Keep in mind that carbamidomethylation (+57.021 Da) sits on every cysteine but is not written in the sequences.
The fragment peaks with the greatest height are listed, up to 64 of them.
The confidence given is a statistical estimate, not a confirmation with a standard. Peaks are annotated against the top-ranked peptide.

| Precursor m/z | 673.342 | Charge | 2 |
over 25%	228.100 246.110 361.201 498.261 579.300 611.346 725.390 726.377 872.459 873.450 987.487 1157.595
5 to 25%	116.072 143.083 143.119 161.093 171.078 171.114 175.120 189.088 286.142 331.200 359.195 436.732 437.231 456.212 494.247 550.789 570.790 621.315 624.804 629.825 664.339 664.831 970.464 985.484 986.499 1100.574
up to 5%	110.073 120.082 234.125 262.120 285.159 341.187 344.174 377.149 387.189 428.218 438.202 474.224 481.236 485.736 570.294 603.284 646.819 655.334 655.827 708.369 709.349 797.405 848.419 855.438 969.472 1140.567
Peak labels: y1 (175.12); y2 (361.20); y3 (498.26); y4 (611.35); y5 (725.39); y6 (872.46); y6^2 (436.73); y7 (987.49); y7^2 (494.25); y8 (1100.57); y8^2 (550.79); y9 (1157.60); y9^2 (579.30); y10^2 (629.83); b2 (189.09); b3 (246.11); b4 (359.20); b5 (474.22); b8 (848.42); b9 (985.48); y2-17 (344.17); y3-17 (481.24); y5-17 (708.37); y6-17 (855.44); y6-17^2 (428.22); y7-17 (970.46); y7-17^2 (485.74); y9-17 (1140.57); y9-17^2 (570.79); y10-17^2 (621.32); b2-18 (171.08); b3-18 (228.10); b4-18 (341.19); b5-18 (456.21); b6-18 (603.28); a2 (161.09); a4 (331.20); precursor-18^2 (664.34); precursor-17^2 (664.83); internal GL-28 (143.12); internal GL (171.11); internal FN-28 (234.13); internal FN (262.12); internal GLN(+0.98) (286.14); internal N(+0.98)FN (377.15); internal TGLN(+0.98) (387.19); internal LHW (437.23); immonium H (110.07); immonium F (120.08)
Assignment: STGLN(+0.98)FNLHWR
Certainty: 98%
PTMs: deamidation on N5
Elemental formula: C61H88N18O17
Protein match: Histone PARylation factor 1 (HPF1, Q9NWY4)
Residues: 97-107
Taxon: Homo sapiens

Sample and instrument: The analysed material came from Homo sapiens. enzyme=trypsin. Ions fragmented via HCD.